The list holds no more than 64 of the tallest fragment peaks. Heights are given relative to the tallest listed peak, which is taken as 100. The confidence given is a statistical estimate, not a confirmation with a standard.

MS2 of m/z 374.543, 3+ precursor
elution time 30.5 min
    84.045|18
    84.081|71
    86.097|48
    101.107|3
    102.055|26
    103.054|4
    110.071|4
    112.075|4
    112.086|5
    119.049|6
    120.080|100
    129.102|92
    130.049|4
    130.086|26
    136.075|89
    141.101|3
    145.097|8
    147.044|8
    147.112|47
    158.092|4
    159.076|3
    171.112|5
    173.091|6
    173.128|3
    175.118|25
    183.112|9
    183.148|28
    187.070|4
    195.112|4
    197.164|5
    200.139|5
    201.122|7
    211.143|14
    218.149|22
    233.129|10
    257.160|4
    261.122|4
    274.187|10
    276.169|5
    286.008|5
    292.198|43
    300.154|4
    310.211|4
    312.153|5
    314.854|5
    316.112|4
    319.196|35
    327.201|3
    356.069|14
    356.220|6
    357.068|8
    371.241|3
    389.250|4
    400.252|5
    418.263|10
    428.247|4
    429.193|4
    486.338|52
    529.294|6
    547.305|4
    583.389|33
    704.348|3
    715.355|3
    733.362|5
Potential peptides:
  FKLGEEVTAK (99%)
PTMs: none
Formula: C51H84N12O16
Share of listed intensity explained: 56%
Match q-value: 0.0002
Source protein: Small ribosomal subunit protein bS1 (rpsA, A0A0K2G782)
Protein's organism: Nitrospira moscoviensis
Precursor neutral mass: 1120.607 Da
Order not shown by the fragments: F1-K2, G4-E5
Peak annotations: 120.080 -> imm. F; 129.102 -> y1-H2O; 84.081 -> imm. K-NH3; 86.097 -> imm. L/I; 147.112 -> y1; 319.196 -> y3; 102.055 -> imm. E; 130.086 -> y1-NH3; 218.149 -> y2; 84.045 -> imm. E-H2O; 418.263 -> y4; 201.122 -> y2-NH3; 529.294 -> y5-H2O; 733.362 -> y7; 276.169 -> b2; 400.252 -> y4-H2O; 200.139 -> y2-H2O; 300.154 -> internal LGE; 316.112 -> internal GEE; 429.193 -> internal LGEE; 428.247 -> internal KLGE; 547.305 -> y5; 389.250 -> b3; 715.355 -> y7-H2O; 101.107 -> imm. K; 704.348 -> b6; 371.241 -> b3-H2O

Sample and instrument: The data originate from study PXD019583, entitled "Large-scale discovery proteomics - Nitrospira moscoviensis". Species of origin: Nitrospira moscoviensis. The sample: run type: fraction series; strain: M-1; genome: NZ_CP011801.1; material: cells; medium: NOB mineral salts medium with nitrite; setting: membrane bioreactor, steady state; extract: soluble protein fraction, high pH reversed-phase fractionated; fraction: high pH fraction 3. The digesting enzyme was trypsin. Data acquired on Q Exactive.